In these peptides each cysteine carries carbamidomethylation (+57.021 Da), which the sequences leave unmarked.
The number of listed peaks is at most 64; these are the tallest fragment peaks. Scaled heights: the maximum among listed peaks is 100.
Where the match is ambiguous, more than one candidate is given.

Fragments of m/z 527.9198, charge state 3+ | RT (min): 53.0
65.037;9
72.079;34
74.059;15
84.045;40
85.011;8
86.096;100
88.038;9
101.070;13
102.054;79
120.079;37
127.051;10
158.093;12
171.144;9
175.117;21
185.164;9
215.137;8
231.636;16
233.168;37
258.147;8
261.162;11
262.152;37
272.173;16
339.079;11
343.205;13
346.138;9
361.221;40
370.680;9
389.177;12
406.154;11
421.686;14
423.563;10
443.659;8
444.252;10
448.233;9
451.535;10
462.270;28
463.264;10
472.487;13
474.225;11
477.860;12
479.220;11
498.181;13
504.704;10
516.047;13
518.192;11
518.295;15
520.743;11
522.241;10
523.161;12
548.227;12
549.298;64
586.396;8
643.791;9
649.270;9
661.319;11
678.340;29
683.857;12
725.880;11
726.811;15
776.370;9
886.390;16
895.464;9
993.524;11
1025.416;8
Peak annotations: L/I immonium (86.096), E immonium (102.054), y(5) (549.298), y(3) (361.221), E-H2O immonium (84.045), a(2) (233.168), F immonium (120.079), y(2) (262.152), V immonium (72.079), y(6) (678.340), y(4) (462.270), y(1) (175.117), y(4)^2 (231.636), b(8)-H2O (886.390), T immonium (74.059), y(3)-H2O (343.205), y(1)-NH3 (158.093), b(2) (261.162), b(6) (661.319), y(4)-H2O (444.252), p-NH3^3 (522.241), D immonium (88.038)
Proposed peptides:
- IFGDLDNEESTVSR | confident, 99%
Formula: C66H104N18O27
Mass error: +3.6 ppm
Cleavages seen: 8 of 13
Protein: 4Fe-4S dicluster domain-containing protein (hmoA, I3R6N9)
Taxon: Haloferax mediterranei

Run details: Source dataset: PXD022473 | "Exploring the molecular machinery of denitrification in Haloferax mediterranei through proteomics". Organism(s): Haloferax mediterranei ATCC 33500. Sample details: strain: R-4 (ATCC 33500); material: membrane fraction (detergent micelles); genotype: wild type; treatment: anaerobic with 50 mM nitrate (denitrifying); time: 6 days anaerobic incubation; medium: 20% salt water with 0.5% yeast extract; extract: Triton X-100 solubilised membrane proteins; method: reversed-phase peptide LC, positive ESI QTOF, Auto MS/MS. Proteins were proteolysed with trypsin. Fragmentation | CID.